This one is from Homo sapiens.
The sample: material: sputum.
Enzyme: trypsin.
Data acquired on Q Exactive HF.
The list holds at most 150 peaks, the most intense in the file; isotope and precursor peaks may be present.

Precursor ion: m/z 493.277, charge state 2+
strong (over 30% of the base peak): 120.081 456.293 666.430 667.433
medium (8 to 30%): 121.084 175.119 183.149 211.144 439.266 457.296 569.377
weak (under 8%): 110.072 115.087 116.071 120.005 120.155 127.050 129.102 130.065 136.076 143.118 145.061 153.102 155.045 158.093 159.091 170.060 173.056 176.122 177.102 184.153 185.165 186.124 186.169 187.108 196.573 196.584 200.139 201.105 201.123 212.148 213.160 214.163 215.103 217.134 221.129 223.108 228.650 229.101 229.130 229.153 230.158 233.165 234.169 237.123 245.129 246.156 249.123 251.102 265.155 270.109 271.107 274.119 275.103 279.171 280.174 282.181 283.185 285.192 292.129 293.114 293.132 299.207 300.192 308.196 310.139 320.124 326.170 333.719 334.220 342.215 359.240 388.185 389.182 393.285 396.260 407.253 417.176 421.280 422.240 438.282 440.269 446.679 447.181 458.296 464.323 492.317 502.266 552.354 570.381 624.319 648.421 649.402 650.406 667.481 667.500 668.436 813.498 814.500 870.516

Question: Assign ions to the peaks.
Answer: 175.119 [y1], 246.156 [y2], 359.240 [y3], 456.293 [y4], 228.650 [y4^2], 569.377 [y5], 285.192 [y5^2], 666.430 [y6], 333.719 [y6^2], 813.498 [y7], 407.253 [y7^2], 870.516 [y8], 173.056 [b2], 320.124 [b3], 417.176 [b4], 158.093 [y1-NH3], 229.130 [y2-NH3], 342.215 [y3-NH3], 438.282 [y4-H2O], 439.266 [y4-NH3], 552.354 [y5-NH3], 649.402 [y6-NH3], 155.045 [b2-H2O], 145.061 [a2], 292.129 [a3], 389.182 [a4], 183.149 [int PL-CO], 211.144 [int PL], 217.134 [int FP-CO], 245.129 [int FP], 282.181 [int PLA], 308.196 [int PLP], 421.280 [int PLPL], 492.317 [int PLPLA], 120.081 [imm. F], 121.084 [imm. F iso1], 176.122 [y1 iso1], 184.153 [int PL-CO iso1], 212.148 [int PL iso1], 229.153 [y4^2 iso1], 283.185 [int PLA iso1], 293.132 [a3 iso1], 334.220 [y6^2 iso1], 440.269 [y4-NH3 iso1], 457.296 [y4 iso1], 458.296 [y4 iso2], 570.381 [y5 iso1], 650.406 [y6-NH3 iso1], 667.433 [y6 iso1], 668.436 [y6 iso2], 814.500 [y7 iso1]

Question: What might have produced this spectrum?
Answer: N(deam)GFPLPLAR
Estimated confidence: 98%

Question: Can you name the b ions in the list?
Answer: b2, b3 and b4.

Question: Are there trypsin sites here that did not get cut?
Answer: There are none.